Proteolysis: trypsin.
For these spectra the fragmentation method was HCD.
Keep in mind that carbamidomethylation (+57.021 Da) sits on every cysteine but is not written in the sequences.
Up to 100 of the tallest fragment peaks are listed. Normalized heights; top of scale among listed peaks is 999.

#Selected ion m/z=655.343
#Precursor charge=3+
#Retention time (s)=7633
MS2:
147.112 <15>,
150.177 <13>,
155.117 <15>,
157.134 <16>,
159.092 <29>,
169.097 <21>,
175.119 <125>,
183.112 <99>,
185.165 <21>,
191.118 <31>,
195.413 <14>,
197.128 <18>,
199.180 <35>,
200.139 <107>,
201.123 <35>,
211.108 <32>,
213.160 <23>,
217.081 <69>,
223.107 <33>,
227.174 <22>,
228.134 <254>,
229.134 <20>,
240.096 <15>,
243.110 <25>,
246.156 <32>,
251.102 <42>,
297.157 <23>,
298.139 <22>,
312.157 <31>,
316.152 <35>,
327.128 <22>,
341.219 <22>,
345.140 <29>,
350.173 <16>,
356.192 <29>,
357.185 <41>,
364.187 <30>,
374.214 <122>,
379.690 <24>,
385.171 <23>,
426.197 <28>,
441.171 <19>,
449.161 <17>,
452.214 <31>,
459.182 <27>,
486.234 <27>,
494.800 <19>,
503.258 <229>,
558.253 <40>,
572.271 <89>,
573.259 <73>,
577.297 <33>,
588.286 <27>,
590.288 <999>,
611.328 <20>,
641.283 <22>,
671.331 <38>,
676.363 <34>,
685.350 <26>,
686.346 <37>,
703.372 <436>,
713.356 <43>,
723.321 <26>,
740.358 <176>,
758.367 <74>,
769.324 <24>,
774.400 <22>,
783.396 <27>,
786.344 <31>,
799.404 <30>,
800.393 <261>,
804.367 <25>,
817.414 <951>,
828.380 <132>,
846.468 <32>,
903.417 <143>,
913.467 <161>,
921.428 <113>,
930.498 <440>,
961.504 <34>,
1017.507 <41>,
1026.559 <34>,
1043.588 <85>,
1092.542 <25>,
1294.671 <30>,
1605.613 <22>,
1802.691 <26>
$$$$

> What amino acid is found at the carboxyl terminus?
It is arginine (R).

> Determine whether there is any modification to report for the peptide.
No, none.

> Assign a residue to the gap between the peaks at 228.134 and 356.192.
That is a gap of 128.058, so it matches glutamine (Q) (residue mass 128.059).

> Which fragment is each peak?
175.119 is y1, 183.112 is int. LS-18, 199.180 is int. LL-28, 200.139 is a2, 201.123 is int. LS, 211.108 is b2-17, 217.081 is int. SE, 223.107 is int. SY-28, 227.174 is int. LL, 228.134 is b2, 243.110 is int. NQ, 246.156 is y2, 251.102 is int. SY, 298.139 is int. SEV-18, 316.152 is int. SEV, 327.128 is int. QSE-18, 341.219 is int. LLN, 345.140 is int. QSE, 350.173 is int. VSY, 356.192 is b3, 357.185 is y3-17, 364.187 is int. SYL, 374.214 is y3, 426.197 is b4-17, 459.182 is int. NQSE, 486.234 is y4-17, 503.258 is y4, 572.271 is b5, 573.259 is y5-17, 590.288 is y5, 671.331 is b6, 686.346 is y6-17, 703.372 is y6, 740.358 is b7-18, 758.367 is b7, 799.404 is y7-18, 800.393 is y7-17, 817.414 is y7, 903.417 is b8-18, 913.467 is y8-17, 921.428 is b8, 930.498 is y8, 1026.559 is y9-17, 1043.588 is y9

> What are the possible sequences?
LNQSEVSYLLNLSEQAR (confident)

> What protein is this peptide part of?
Uncharacterized protein (Bd2680, Q6MJT8, Bdellovibrio bacteriovorus), residues 21 to 37.

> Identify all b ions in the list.
b2, b3, b5, b6, b7 and b8.

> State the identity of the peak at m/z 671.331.
m/z 671.331 corresponds to b6, i.e. the first 6 residues (LNQSEV), charge 1+.